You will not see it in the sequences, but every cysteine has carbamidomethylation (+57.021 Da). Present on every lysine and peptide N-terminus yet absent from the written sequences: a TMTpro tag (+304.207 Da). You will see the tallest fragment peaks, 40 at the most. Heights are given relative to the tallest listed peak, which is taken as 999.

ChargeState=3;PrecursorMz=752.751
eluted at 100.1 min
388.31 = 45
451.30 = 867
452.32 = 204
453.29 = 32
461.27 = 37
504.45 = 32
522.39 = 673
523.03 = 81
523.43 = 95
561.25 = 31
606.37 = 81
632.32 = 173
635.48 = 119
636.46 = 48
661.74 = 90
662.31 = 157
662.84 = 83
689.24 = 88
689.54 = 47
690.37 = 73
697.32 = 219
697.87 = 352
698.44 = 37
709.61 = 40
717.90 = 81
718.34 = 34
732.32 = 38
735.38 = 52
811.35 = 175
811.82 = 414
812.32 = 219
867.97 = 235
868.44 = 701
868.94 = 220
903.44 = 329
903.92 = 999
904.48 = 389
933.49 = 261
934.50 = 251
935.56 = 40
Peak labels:
- 451.30: y1
- 522.39: y2
- 635.48: y3
- 561.25: b3
- 933.49: b5
- 661.74: b8^2
- 697.32: b9^2
- 811.82: b11^2
- 868.44: b12^2
- 903.92: b13^2
- 452.32: y1+i
- 636.46: y3+i
Assignment: AGQWWPEYALDLAK
Confidence: fairly confident
Molecular formula: C95[13C]14H160N20[15N]4O27
Monoisotopic mass: 2255.2236 Da
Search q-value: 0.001
From protein: Glucanase (KY5_2990c, A0A291Q8X3)
Residues: 327-340
Measured neutral mass: 2255.231 Da
Residues the ladder does not order: A1-Q3, P6-Y8, L10-D11

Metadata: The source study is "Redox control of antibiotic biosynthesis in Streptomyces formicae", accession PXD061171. Source organism: Streptomyces formicae. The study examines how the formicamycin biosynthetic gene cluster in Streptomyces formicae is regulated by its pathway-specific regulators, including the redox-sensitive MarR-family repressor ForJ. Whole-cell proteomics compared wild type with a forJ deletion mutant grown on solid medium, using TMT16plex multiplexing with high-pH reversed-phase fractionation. Sample details: material: whole-cell biomass; medium: SFM agar; time: 5 days growth. enzyme=trypsin. Measured on Orbitrap Eclipse (CID). Fragments were measured at unit resolution, so match them within 0.5 m/z.